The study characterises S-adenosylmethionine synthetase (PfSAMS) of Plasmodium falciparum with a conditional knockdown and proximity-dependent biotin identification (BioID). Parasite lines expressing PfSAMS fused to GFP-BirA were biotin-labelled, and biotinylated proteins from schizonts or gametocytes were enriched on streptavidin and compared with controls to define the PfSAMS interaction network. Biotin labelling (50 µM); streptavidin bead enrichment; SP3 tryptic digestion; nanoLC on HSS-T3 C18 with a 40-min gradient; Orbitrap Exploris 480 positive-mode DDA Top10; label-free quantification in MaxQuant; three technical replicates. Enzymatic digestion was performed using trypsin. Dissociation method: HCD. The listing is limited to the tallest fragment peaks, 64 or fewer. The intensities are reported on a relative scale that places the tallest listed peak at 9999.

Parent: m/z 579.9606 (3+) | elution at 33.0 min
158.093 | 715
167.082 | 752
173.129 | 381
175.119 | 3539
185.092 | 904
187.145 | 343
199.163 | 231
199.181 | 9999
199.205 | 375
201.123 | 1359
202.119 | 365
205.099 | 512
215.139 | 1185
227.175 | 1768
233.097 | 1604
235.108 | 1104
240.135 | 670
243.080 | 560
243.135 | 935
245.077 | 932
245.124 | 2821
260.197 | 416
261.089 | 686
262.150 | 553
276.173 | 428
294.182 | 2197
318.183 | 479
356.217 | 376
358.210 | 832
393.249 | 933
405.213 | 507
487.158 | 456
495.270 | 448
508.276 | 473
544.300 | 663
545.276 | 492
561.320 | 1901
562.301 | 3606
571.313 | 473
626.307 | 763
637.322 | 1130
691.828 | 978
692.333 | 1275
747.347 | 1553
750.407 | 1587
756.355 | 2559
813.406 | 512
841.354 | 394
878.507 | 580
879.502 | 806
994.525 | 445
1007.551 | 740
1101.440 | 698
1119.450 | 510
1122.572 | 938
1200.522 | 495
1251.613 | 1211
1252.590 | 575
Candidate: LIEMEDEKLEDVFK (prob. 0.99)
Theoretical neutral mass: 1736.8543 Da; Mass error: +3.3 ppm; Matched intensity: 55%; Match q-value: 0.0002; Measured neutral mass: 1736.860 Da
Labelled peaks:
a(2)	199.181
int IE-CO	215.139
b(2)	227.175
int EM-CO	233.097
int EM-H2O	243.080
int IE	243.135
int ED	245.077
int EM	261.089
y(2)-H2O	276.173
y(2)	294.182
b(3)	356.217
y(3)	393.249
y(8)-H2O²⁺	495.270
y(4)	508.276
y(10)²⁺	626.307
y(5)	637.322
y(11)²⁺	691.828
y(11)²⁺ iso1	692.333
y(12)-H2O²⁺	747.347
y(6)	750.407
y(12)²⁺	756.355
y(7)	878.507
y(8)	1007.551
y(9)	1122.572
y(10)	1251.613